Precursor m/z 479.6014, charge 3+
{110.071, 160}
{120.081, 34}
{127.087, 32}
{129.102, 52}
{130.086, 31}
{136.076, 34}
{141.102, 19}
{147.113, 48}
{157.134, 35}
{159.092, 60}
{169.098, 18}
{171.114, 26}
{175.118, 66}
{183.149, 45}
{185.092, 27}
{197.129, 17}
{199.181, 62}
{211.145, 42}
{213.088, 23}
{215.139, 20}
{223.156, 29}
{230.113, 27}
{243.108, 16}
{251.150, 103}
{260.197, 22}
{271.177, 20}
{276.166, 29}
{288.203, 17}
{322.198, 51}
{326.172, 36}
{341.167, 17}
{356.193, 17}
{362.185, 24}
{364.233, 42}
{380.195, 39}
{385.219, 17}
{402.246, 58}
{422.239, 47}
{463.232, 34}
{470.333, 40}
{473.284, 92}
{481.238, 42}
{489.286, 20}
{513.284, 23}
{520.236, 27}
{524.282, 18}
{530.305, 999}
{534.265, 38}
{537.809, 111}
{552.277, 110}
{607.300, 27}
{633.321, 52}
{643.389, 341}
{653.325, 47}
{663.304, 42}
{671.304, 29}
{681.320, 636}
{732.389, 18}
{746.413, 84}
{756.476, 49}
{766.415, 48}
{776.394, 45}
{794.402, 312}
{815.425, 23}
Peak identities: 175.118 y1+; 288.203 y2+; 402.246 y3+; 473.284 y4+; 530.305 y5+; 643.389 y6+; 322.198 y6++; 756.476 y7+; 251.150 b2+; 380.195 b3+; 481.238 b4+; 552.277 b5+; 681.320 b6+; 341.167 b6++; 794.402 b7+; 271.177 y2-NH3+; 385.219 y3-NH3+; 362.185 b3-H2O+; 463.232 b4-H2O+; 534.265 b5-H2O+; 663.304 b6-H2O+; 776.394 b7-H2O+; 223.156 a2+; 524.282 a5+; 653.325 a6+; 766.415 a7+; 171.114 int(LG); 243.108 int(GAN); 356.193 int(LGAN); 110.071 imm(H)
Best candidate: HLETAEILGANIR
Posterior probability: 99%
PTMs: none; Chemical formula: C62H105N19O20; Matched intensity: 74%; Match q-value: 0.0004; Source protein: Hydroxyacid-oxoacid transhydrogenase, mitochondrial (Adhfe1, Q4QQW3); Location: 380-392; Measured neutral mass: 1435.782 Da

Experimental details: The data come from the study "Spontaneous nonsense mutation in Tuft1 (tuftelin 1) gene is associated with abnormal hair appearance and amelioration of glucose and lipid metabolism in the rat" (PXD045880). The sample derives from Rattus norvegicus. Recorded for this sample: strain: BXH6 recombinant inbred; material: liver; genotype: Tuft1 nonsense mutant. The digesting enzyme was trypsin. Setup: Orbitrap Exploris 480, HCD.